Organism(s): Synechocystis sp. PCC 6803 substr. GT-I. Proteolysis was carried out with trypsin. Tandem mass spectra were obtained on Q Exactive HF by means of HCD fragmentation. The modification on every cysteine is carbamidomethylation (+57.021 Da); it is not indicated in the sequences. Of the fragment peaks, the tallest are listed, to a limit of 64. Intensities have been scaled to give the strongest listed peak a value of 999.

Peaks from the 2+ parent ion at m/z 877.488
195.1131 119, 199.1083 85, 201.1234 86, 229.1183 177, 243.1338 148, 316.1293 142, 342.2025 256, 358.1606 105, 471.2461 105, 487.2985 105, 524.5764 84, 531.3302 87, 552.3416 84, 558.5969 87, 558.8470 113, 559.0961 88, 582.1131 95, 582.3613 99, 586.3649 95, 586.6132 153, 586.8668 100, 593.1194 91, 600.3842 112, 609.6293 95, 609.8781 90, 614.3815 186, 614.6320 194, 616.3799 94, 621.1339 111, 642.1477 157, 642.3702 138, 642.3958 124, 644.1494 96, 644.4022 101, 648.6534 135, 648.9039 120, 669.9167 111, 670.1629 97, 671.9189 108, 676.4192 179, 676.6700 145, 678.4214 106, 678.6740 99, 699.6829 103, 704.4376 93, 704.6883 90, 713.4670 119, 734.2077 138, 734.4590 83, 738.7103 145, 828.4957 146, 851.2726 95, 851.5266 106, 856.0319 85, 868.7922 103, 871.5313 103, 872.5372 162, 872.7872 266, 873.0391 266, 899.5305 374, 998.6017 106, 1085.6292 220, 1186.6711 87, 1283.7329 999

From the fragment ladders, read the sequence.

The 2+ precursor at m/z 877.488 corresponds to a neutral mass of 1752.961 Da.

The y series goes from the C-terminus, and its starting value is water plus a proton (19.018):
y(n) 487.2985: +468.2807 = residues left unassigned
y(n) 600.3842: +113.0857 = L/I
y(n) 713.4670: +113.0828 = L/I
y(n) 828.4957: +115.0287 = D
y(n) 899.5305: +71.0348 = A
y(n) 998.6017: +99.0712 = V
y(n) 1085.6292: +87.0275 = S
y(n) 1186.6711: +101.0419 = T
y(n) 1283.7329: +97.0618 = P
What remains between the final y ion and the whole peptide (MH+)? 470.24 = residues left unassigned

The b series goes from the N-terminus, and its starting value is a proton (1.007):
b2 229.1183: +228.1110 = a gap that could be D + L/I, or E + V, or M + P
b3 342.2025: +113.0842 = L/I
b4 471.2461: +129.0436 = E

Putting the steps together: [228.1110 Da]LEPTSVADLL[468.2807 Da]. This is not a full sequence. L = Leu or Ile.

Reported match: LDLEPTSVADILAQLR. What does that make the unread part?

LD accounts for the 228.1110 gap (calc. 228.111).
AQLR accounts for the 468.2807 gap (calc. 468.281).
Total: 1752.962 Da calculated, 1752.961 Da from the precursor.

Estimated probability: 99%
Interpreted peaks: 201.1234 is a2+; 229.1183 is b2+; 342.2025 is b3+; 358.1606 is internal DLE; 471.2461 is b4+; 487.2985 is y4+; 600.3842 is y5+; 642.3702 is y12++; 713.4670 is y6+; 828.4957 is y7+; 899.5305 is y8+; 998.6017 is y9+; 1085.6292 is y10+; 1186.6711 is y11+; 1283.7329 is y12+